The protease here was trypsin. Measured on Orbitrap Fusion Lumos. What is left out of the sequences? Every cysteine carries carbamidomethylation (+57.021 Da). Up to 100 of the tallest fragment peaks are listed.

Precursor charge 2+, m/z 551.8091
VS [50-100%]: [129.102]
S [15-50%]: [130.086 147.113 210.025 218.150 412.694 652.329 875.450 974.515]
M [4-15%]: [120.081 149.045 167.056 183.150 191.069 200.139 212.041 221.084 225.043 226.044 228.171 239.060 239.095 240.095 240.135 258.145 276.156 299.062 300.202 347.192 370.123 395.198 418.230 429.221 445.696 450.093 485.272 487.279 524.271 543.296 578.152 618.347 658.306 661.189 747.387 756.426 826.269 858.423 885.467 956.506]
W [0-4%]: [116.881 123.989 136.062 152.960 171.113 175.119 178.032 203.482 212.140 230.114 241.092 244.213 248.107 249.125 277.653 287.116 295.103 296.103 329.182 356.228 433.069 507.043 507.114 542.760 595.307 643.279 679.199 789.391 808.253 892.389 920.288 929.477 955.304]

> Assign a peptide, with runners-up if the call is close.
KVQESIAEAK (prob. 0.99)

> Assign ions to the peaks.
[(129.10, "y1-H2O"), (147.11, "y1"), (875.45, "y8"), (130.09, "y1-NH3"), (218.15, "y2"), (974.52, "y9"), (858.42, "y8-NH3"), (543.30, "parent-NH3^2+"), (618.35, "y6"), (885.47, "b8"), (747.39, "y7"), (485.27, "b4"), (956.51, "b9"), (228.17, "b2"), (347.19, "y3"), (756.43, "b7"), (418.23, "y4"), (200.14, "y2-H2O"), (429.22, "y8-H2O^2+"), (356.23, "b3"), (329.18, "y3-H2O"), (277.65, "b5-H2O^2+")]

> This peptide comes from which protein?
Uncharacterized protein (EHI_083620, C4M946), residues 1243 to 1252.